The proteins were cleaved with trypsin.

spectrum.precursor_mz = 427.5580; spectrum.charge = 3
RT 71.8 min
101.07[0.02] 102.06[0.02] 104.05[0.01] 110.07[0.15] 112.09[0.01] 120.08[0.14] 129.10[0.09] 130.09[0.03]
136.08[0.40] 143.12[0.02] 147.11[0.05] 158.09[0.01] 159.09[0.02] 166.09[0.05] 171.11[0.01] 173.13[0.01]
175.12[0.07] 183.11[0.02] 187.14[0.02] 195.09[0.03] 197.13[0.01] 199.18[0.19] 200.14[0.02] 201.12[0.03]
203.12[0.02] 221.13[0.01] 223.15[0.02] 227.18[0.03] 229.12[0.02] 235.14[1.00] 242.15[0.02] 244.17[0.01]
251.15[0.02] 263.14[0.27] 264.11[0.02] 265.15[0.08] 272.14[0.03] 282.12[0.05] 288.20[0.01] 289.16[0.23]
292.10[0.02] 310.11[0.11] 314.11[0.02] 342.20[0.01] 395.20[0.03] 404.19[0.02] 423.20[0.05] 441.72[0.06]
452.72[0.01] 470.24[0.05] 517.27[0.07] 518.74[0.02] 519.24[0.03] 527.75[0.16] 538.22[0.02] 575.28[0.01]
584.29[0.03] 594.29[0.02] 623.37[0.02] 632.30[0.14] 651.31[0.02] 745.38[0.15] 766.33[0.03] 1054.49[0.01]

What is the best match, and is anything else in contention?
IIN[+0.9840]GHLDLDNR
Estimated confidence: very high

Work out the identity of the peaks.
110.07 (Imm-H), 112.09 (Imm-R-NH3), 158.09 (y1-NH3), 175.12 (y1), 199.18 (a2), 227.18 (b2), 272.14 (y2-NH3), 289.16 (y2), 310.11 (internal-N[+0.9840]GH), 342.20 (b3), 404.19 (y3), 423.20 (internal-IN[+0.9840]GH), 441.72 (y7++), 470.24 (y8++), 517.27 (y4), 518.74 (y9-H2O++), 519.24 (y9-NH3++), 527.75 (y9++), 575.28 (y10-H2O++), 584.29 (y10++), 632.30 (y5), 745.38 (y6), 1054.49 (y9)

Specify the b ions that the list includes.
b2 and b3.

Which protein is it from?
E3 UFM1-protein ligase 1 (Ufl1, Q8CCJ3), residues 164 to 174.

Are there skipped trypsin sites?
No.